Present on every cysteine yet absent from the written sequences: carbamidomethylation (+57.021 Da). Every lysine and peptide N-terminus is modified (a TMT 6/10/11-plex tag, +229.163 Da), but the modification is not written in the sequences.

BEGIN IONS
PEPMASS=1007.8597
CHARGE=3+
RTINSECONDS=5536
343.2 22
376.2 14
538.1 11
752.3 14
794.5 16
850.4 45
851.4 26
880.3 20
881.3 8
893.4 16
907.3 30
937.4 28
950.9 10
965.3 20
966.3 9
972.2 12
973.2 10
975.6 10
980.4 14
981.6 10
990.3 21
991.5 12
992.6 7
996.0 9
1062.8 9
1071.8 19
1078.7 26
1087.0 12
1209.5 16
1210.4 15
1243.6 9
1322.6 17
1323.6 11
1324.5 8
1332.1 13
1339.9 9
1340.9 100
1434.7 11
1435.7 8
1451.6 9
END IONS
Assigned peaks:
- 376.2: y1
- 850.4: y4
- 965.3: y5
- 1209.5: y7
- 1322.6: y8
- 794.5: y10++
- 1071.8: y15++
- 1243.6: y18++
- 1339.9: y20++
- 343.2: b1
- 880.3: b6
- 1434.7: b11
- 907.3: b14++
- 1087.0: b17++
- 851.4: y4 13C
- 881.3: b6 13C
- 966.3: y5 13C
- 1210.4: y7 13C
- 1435.7: b11 13C
Peptide: LPPPMDCPIALHQLMLDCWQK
Posterior probability: 99%
Chemical formula: C130[13C]8H219N31[15N]2O34S4 | Precursor mass error: +1.9 ppm | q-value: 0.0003 | Protein match: Ephrin type-A receptor 4 (EPHA4, P54764) | Protein positions: 843-863 | Residues whose order the peaks leave open: P4-D6, C7-L11, H12-Q13, M15-L16, C18-Q20

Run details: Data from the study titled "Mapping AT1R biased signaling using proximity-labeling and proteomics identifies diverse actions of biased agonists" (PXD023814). The sample was taken from Homo sapiens. Sample details: material: cells (streptavidin-enriched proximity-labeled proteins); genotype: doxycycline-inducible AT1R-APEX overexpression; extract: biotin-streptavidin enrichment; method: TMT multiplexed labeling, Orbitrap. Proteolysis: trypsin. The experiment used CID for fragmentation. Expect fragment mass errors of up to 0.5 m/z.